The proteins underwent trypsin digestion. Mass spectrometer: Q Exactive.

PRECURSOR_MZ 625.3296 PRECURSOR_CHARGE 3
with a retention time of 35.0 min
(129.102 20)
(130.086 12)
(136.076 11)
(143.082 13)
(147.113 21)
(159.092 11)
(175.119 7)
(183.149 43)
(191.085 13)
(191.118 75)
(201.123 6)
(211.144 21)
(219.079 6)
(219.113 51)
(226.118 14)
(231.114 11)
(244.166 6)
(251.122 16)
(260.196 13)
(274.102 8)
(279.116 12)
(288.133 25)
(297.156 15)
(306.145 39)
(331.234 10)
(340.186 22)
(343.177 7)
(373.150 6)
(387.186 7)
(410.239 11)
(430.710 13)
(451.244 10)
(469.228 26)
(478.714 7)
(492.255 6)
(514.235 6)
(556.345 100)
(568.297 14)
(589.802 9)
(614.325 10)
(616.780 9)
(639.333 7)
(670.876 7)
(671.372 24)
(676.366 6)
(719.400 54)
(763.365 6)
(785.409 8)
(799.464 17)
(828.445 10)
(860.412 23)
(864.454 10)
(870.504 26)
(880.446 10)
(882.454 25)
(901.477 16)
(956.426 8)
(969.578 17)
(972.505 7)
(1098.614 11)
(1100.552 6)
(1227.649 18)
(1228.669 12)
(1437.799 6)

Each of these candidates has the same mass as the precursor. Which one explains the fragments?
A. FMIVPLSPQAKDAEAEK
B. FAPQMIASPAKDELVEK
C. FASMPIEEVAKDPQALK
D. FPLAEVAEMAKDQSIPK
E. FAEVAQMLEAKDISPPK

C.

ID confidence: 0.99
Fragment matches: 556.345 (y5), 191.118 (a2), 719.400 (y13++), 219.113 (b2), 183.149 (internal PI-CO), 306.145 (b3), 469.228 (internal PIEE), 870.504 (y8), 288.133 (b3-H2O), 671.372 (y6), 340.186 (internal PIE), 211.144 (internal PI), 147.113 (y1), 129.102 (y1-H2O), 1227.649 (y11), 799.464 (y7), 969.578 (y9), 297.156 (internal PQA), 226.118 (internal PQ), 568.297 (internal PIEEV), 191.085 (internal SM-CO), 260.196 (y2), 130.086 (y1-NH3), 1098.614 (y10), 410.239 (internal PQAL), 331.234 (y3), 828.445 (y15++), 614.325 (y11++), 639.333 (internal PIEEVA), 670.876 (y12++), 1437.799 (y13), 763.365 (b14-H2O++), 219.079 (internal SM)